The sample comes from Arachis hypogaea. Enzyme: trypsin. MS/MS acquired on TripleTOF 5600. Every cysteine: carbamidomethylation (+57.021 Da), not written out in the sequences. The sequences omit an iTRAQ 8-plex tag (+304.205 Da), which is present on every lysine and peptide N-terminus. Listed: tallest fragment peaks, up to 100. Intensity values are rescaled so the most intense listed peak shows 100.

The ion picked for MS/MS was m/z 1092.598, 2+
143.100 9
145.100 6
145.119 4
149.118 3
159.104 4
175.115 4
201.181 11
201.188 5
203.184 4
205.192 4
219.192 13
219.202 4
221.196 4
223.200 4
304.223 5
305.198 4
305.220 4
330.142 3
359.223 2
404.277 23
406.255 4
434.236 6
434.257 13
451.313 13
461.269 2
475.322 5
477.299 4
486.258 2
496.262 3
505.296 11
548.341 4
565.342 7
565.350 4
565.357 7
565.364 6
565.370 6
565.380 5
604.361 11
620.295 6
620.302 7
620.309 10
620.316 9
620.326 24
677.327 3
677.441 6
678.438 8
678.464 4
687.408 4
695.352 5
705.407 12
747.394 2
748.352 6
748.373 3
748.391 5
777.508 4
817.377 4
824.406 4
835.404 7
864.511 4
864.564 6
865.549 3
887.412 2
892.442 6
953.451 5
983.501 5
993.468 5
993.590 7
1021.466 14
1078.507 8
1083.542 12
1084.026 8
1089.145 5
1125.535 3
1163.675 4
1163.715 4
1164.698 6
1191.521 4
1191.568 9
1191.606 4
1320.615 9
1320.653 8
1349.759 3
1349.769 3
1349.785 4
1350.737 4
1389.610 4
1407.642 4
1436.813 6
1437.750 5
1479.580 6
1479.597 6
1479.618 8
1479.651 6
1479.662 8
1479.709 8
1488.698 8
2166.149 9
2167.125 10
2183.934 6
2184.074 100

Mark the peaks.
451.31: y1 | 565.36: y2 | 678.44: y3 | 777.51: y4 | 993.59: y6 | 1163.68: y8 | 1349.76: y10 | 1436.81: y11 | 434.26: b1 | 505.30: b2 | 620.32: b3 | 748.37: b4 | 835.40: b5 | 892.44: b6 | 1021.47: b7 | 1078.51: b8 | 1191.57: b9 | 1320.62: b10 | 1407.64: b11 | 548.34: y2-NH3 | 1389.61: b11-H2O | 1488.70: b12-H2O | 406.26: a1 | 477.30: a2 | 993.47: a7

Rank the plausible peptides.
1. EADQSGEGIESVINK: high

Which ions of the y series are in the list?
y1, y2, y3, y4, y6, y8, y10 and y11.